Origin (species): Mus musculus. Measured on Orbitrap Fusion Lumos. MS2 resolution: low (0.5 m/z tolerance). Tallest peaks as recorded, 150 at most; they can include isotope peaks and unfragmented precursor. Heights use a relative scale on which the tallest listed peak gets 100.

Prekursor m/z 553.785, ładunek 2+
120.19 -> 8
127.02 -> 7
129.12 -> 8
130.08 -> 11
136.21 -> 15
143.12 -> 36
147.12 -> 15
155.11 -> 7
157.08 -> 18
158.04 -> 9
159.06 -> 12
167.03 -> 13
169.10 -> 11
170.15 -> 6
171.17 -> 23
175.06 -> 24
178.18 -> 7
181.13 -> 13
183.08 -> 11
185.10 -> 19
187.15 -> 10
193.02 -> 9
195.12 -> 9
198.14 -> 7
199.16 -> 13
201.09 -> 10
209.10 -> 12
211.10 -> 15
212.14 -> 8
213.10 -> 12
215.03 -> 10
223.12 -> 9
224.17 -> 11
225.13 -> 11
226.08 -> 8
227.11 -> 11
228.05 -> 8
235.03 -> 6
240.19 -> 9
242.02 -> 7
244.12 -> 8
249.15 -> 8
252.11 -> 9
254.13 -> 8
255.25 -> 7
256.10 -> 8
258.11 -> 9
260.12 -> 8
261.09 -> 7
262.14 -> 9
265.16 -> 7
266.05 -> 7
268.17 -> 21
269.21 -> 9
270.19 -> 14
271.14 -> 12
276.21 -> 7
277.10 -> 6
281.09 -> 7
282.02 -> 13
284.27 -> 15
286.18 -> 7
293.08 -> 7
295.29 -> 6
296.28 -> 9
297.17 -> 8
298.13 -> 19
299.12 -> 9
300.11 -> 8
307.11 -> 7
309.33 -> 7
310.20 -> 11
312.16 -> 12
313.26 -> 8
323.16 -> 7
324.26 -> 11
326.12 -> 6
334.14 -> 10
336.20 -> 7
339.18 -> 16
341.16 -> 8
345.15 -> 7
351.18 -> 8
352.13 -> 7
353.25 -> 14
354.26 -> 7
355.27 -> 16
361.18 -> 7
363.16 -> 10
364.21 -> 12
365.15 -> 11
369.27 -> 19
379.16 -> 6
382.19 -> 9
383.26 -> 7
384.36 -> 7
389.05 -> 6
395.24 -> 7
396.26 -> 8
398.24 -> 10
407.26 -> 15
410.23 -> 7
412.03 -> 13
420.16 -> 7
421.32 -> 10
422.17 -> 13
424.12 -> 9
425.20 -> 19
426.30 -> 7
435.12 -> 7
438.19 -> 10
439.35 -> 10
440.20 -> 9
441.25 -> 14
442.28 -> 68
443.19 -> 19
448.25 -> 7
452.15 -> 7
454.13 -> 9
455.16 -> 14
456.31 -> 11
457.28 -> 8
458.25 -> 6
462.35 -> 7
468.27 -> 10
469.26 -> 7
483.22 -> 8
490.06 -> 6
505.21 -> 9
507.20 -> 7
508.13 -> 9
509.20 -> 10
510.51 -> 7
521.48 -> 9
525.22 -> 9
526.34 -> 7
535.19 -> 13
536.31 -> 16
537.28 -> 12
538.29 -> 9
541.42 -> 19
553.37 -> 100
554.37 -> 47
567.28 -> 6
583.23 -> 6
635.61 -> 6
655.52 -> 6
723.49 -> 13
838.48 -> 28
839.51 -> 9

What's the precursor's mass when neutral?
1105.555 Da, where the mass equals 2 times (m/z − 1.00728).

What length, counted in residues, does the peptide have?
Length: 10 residues.

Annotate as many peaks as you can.
175.06: y1; 345.15: y3; 442.28: y4; 541.42: y5; 171.17: b2; 286.18: b3; 723.49: y7-H3PO4; 838.48: y8-H3PO4; 268.17: b3-H2O; 355.27: b4-H3PO4; 435.12: b4-H2O; 468.27: b5-H3PO4; 143.12: a2; 258.11: a3; 425.20: a4 or y4-NH3; 443.19: y4 isotope; 839.51: y8-H3PO4 isotope

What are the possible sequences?
AVDS(+79.97)LVPIGR
P(correct): 0.99

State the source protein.
ATP synthase F(1) complex subunit alpha, mitochondrial (Atp5f1a, Q03265), residues 195 to 204.